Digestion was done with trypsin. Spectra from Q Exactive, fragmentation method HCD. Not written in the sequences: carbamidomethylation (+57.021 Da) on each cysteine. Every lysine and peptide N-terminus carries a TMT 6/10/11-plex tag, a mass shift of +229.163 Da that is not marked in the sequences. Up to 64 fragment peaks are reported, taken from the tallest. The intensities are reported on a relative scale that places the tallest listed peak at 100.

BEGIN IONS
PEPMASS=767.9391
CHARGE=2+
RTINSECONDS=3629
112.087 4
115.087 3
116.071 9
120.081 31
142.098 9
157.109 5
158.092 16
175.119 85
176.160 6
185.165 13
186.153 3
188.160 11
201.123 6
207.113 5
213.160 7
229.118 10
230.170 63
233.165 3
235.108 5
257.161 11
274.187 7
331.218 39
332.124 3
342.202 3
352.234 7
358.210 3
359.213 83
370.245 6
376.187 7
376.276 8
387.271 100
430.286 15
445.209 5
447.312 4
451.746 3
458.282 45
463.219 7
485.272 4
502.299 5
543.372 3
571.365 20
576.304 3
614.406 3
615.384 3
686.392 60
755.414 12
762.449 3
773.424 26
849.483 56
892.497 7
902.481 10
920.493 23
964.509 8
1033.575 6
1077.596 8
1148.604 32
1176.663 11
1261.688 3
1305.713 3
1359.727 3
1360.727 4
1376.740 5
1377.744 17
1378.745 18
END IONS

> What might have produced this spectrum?
EVLDSFLDLVR (prob. 0.99)

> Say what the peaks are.
175.119 y1, 274.187 y2, 387.271 y3, 502.299 y4, 615.384 y5, 762.449 y6, 849.483 y7, 964.509 y8, 1077.596 y9, 1176.663 y10, 359.213 b1, 458.282 b2, 571.365 b3, 686.392 b4, 773.424 b5, 920.493 b6, 1033.575 b7, 1148.604 b8, 1261.688 b9, 157.109 y1-H2O, 158.092 y1-NH3, 257.161 y2-NH3, 370.245 y3-NH3, 485.272 y4-NH3, 755.414 b5-H2O, 902.481 b6-H2O, 331.218 a1, 430.286 a2, 543.372 a3, 892.497 a6, 185.165 int(VL-CO), 201.123 int(LD-CO), 207.113 int(SF-CO), 213.160 int(VL), 229.118 int(LD), 235.108 int(SF), 342.202 int(LDL), 376.187 int(FLD), 463.219 int(LDSF), 112.087 R-NH3 immonium, 120.081 F immonium, 230.170 tag ion

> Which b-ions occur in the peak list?
b1, b2, b3, b4, b5, b6, b7, b8 and b9.